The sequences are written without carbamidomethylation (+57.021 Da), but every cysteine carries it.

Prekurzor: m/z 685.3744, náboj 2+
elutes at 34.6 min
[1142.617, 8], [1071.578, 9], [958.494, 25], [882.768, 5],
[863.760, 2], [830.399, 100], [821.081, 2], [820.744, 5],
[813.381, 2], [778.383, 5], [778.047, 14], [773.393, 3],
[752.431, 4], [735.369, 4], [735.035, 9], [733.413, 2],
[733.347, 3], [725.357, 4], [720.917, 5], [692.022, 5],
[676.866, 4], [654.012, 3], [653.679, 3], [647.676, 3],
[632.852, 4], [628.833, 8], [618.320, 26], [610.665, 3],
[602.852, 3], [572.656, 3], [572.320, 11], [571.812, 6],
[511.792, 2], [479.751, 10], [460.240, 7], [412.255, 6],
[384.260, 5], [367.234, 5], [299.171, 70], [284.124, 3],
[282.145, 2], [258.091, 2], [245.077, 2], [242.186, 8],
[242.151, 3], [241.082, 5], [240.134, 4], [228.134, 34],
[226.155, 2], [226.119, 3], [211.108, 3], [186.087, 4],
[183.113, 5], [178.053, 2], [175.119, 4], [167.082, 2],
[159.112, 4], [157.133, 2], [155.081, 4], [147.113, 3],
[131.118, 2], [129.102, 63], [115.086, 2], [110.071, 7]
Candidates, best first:
#1 LNALKPDNRIES [99%]
Mods: none
Calculated mass: 1368.7361 Da
Precursor mass error: -1.4 ppm
Intensity explained: 60%
Observed mass: 1368.734 Da
Cleavage: one end was not made by the enzyme
Matched peaks:
186.087 → int NA
211.108 → b2-NH3
226.155 → int KP
228.134 → b2
242.186 → int LK
282.145 → b3-NH3
299.171 → b3
384.260 → a4
412.255 → b4
479.751 → y8++
511.792 → b9++
571.812 → y10++
618.320 → y5
628.833 → y11++
632.852 → b11++
676.866 → precursor-NH3++
725.357 → int PDNRIE
733.347 → y6
752.431 → b7
830.399 → y7
958.494 → y8
1071.578 → y9
1142.617 → y10

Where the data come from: Sample conditions: organism: Glycine max; material: soybean protein isolate; extract: alkaline extraction, acid precipitation, soluble at pH 7.2, ultrafiltration 3 kDa. Proteins were digested with trypsin. Fragment spectra were generated by HCD and measured on Orbitrap Exploris 480.